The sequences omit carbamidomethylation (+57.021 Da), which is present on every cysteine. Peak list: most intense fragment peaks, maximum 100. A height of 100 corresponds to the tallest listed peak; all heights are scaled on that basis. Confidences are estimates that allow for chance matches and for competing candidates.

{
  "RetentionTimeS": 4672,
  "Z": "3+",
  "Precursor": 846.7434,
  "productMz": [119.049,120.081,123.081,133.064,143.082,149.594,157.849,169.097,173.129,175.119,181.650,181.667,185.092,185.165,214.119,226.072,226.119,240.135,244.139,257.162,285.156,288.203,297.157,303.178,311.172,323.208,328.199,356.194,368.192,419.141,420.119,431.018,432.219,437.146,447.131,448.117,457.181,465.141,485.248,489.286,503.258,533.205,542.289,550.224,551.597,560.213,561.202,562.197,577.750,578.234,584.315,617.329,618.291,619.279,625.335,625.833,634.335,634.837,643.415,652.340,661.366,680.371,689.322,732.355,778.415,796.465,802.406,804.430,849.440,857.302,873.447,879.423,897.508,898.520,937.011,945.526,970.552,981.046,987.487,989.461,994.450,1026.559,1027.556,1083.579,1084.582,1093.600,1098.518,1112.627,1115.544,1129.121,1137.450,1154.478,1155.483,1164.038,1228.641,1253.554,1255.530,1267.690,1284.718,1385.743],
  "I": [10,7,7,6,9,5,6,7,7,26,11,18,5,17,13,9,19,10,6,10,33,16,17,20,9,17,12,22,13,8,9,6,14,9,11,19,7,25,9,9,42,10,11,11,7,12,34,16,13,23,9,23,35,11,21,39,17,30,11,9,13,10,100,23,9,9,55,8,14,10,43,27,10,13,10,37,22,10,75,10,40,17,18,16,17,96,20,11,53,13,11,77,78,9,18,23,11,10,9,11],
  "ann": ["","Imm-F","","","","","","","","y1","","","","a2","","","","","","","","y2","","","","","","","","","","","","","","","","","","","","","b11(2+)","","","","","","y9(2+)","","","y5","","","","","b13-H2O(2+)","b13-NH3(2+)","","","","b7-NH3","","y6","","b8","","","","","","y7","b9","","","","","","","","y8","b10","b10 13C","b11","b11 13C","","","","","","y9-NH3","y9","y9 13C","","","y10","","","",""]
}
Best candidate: VLSRPGSVTEGTTVCDFDEAEIR, probability 0.99
Chemical formula: C106H172N30O40S; Theoretical neutral mass: 2537.2068 Da; Precursor mass error: +0.6 ppm; Intensity explained: 28%; Protein: Elongation factor G-like protein (Rv0120c, P9WNM9); Protein positions: 49-71; Species: Mycobacterium tuberculosis; Precursor neutral mass: 2537.208 Da

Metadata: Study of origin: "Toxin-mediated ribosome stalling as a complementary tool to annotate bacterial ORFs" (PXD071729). The material is from Mycobacterium tuberculosis H37Rv. Cleaved with trypsin. The measurements were made on Orbitrap Eclipse.